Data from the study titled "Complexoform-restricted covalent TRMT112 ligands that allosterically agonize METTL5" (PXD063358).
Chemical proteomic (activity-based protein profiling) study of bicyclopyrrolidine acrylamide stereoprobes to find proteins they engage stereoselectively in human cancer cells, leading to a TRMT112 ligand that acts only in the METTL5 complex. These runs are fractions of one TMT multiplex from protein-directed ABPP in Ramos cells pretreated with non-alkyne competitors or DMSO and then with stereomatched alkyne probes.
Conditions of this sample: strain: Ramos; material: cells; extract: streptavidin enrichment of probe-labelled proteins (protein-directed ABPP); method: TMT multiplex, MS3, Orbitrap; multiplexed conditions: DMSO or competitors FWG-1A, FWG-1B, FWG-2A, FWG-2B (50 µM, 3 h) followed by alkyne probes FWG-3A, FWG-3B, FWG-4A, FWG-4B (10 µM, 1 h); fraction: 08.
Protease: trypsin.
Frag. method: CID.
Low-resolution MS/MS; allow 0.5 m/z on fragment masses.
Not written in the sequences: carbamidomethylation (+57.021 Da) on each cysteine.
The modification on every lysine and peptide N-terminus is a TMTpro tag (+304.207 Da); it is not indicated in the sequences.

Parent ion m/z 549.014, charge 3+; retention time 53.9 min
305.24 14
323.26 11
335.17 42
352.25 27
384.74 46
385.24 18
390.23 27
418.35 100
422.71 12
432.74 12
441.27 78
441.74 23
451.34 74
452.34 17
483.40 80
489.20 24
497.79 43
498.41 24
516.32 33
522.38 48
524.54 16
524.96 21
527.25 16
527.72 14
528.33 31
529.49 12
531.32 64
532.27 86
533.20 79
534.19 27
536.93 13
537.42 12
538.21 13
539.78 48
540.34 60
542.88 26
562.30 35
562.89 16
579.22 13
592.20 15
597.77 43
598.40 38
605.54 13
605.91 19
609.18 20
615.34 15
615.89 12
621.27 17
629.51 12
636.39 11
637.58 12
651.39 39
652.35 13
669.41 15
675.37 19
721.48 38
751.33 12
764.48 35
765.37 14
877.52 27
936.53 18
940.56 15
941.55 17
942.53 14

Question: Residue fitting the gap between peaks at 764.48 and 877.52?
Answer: The separation is 113.04, consistent with leucine or isoleucine (L/I) at residue mass 113.08.

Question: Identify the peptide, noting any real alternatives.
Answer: INHVLIEAK
Estimated probability: 0.99

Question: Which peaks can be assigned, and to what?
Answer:
b3^2	335.17
b4^2	384.74
b1	418.35
b5^2	441.27
y1	451.34
y1 isotope	452.34
b6^2	497.79
y2	522.38
b2	532.27
b7^2	562.30
b8^2	597.77
y3	651.39
b3	669.41
y4	764.48
y4 isotope	765.37
y5	877.52

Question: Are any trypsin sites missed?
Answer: Count: 0.

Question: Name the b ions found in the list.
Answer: b1, b2, b3, b4, b5, b6, b7 and b8.

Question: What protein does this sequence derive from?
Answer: DNA transposase THAP9 (THAP9, Q9H5L6), residues 543 to 551.

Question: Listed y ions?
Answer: y1, y2, y3, y4 and y5.